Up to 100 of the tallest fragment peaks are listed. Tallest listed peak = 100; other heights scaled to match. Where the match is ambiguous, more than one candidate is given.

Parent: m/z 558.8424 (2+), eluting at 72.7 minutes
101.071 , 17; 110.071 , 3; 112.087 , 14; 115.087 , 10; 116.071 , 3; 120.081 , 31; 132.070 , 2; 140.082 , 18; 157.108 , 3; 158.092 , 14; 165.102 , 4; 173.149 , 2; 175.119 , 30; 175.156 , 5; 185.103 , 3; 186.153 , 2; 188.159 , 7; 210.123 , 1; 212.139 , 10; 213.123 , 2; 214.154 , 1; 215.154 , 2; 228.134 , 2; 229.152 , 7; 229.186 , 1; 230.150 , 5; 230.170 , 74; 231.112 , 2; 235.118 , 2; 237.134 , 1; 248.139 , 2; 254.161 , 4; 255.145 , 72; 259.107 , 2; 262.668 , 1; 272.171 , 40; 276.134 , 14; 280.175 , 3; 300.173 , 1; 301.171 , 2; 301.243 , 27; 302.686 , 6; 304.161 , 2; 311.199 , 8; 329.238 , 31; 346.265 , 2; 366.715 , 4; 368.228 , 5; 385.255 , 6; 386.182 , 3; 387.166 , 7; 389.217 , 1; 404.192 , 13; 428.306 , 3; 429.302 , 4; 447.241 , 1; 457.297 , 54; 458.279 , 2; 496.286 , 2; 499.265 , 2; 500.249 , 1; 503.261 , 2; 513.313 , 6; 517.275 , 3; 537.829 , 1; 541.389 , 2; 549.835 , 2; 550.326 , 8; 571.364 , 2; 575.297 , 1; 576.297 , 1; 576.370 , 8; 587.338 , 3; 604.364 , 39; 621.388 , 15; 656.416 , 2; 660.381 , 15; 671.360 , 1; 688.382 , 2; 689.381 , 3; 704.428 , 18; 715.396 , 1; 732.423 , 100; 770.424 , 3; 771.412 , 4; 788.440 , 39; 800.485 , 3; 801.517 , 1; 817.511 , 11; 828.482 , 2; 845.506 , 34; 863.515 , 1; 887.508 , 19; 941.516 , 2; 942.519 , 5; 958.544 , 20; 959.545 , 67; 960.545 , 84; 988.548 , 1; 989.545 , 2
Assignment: (+229.16)-VQFQIPR
Match confidence: 99%
Modifications: a TMT 6/10/11-plex tag on the N-terminus
Molecular formula: C49[13C]4H86N13[15N]O12
Cleavages seen: 6 of 6
Species: Plasmodium falciparum
Neutral mass: 1115.670 Da
Order taken from the database: none
Labelled peaks:
ion	m/z
Q immonium	101.071
R-NH3 immonium	112.087
F immonium	120.081
y1-H2O	157.108
y1-NH3	158.092
y1	175.119
cleaved tag	230.170
int QF-CO	248.139
y2-H2O	254.161
y2-NH3	255.145
y2	272.171
int QF	276.134
a1	301.243
b1	329.238
y3-NH3	368.228
y3	385.255
int FQI	389.217
int QFQ	404.192
a2	429.302
b2	457.297
y4-NH3	496.286
y4	513.313
int QFQI	517.275
precursor-H2O²⁺	549.835
precursor-NH3²⁺	550.326
a3	576.370
b3-NH3	587.338
b3	604.364
y5	660.381
a4	704.428
b4-NH3	715.396
b4	732.423
y6-NH3	771.412
y6	788.440
a5	817.511
b5-NH3	828.482
b5	845.506

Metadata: Sampled organism(s): Plasmodium falciparum. Experimental condition: material: schizont-infected erythrocytes; genotype: PfAIP-2xFKBP-GFP with mCherry-FRB-BirA* ligase; extract: streptavidin enrichment of biotinylated proteins; method: TMT labelling, nanoLC-MS/MS Q Exactive Plus, positive DDA; mixed samples: rapalog-treated and untreated. Proteins were proteolysed with trypsin.